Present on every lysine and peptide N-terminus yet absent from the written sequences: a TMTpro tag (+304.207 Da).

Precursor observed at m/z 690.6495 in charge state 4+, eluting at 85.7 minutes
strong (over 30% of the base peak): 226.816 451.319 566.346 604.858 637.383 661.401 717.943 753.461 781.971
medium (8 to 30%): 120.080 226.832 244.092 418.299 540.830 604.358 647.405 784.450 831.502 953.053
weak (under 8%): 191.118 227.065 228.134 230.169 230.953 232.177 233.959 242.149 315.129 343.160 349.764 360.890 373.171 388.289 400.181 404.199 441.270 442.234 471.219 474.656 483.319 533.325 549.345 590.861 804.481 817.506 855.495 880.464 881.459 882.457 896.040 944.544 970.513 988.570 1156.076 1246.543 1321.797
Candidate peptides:
1. LDKDQLIAGVQDAFADK (firm)
Mods: only the fixed ones | Calculated mass: 2758.5687 Da | Error: +0.1 ppm | Share of listed intensity explained: 79% | Cleavages seen: 16 of 16 | Order taken from the database: none
Peaks accounted for: y1 (451.319); y2 (566.346); y3 (637.383); y4 (784.450); y5 (855.495); y6 (970.513); b1 (418.299); b2 (533.325); b3^2 (483.319); b4^2 (540.830); b5^2 (604.858); b6 (1321.797); b6^2 (661.401); b7^2 (717.943); b8^2 (753.461); b9^2 (781.971); b10^2 (831.502); b12^2 (953.053); b13^2 (988.570); b12-17^2 (944.544); int VQ (228.134); int QL (242.149); int DQ (244.092); int QDA (315.129); int VQD (343.160); int GVQD (400.181); imm F (120.080)

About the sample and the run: The enzyme used for digestion was trypsin. Recorded on Orbitrap Fusion Lumos.